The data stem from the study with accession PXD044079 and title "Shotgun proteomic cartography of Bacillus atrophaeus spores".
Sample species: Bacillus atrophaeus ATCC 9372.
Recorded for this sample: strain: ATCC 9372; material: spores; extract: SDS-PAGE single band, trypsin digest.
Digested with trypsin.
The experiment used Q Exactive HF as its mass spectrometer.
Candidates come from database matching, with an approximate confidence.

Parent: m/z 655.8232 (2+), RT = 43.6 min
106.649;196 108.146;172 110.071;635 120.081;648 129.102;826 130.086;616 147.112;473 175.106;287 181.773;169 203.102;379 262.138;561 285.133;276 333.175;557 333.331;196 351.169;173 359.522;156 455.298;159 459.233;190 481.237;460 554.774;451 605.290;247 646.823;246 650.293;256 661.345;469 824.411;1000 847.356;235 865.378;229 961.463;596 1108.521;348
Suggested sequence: TTFHYSQIADK
Match confidence: confident
Modified residues: none
Theoretical neutral mass: 1309.6303 Da
Mass error: +1.2 ppm
Matched intensity: 87%
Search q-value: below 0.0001
Source protein: Exporter (BATR1942_02105, A0ABM5LUN2)
Species: Bacillus atrophaeus
Order not fixed by the main ion series: S6-Q7
Fragment matches: y1 at 147.112 | y2 at 262.138 | y3 at 333.175 | y6 at 661.345 | y7 at 824.411 | y8 at 961.463 | y8++ at 481.237 | y9 at 1108.521 | y9++ at 554.774 | y10++ at 605.290 | b2 at 203.102 | b5 at 650.293 | b7 at 865.378 | y1-H2O at 129.102 | y1-NH3 at 130.086 | b7-H2O at 847.356 | a2 at 175.106 | precursor-H2O++ at 646.823 | int. FH at 285.133 | immonium H at 110.071 | immonium F at 120.081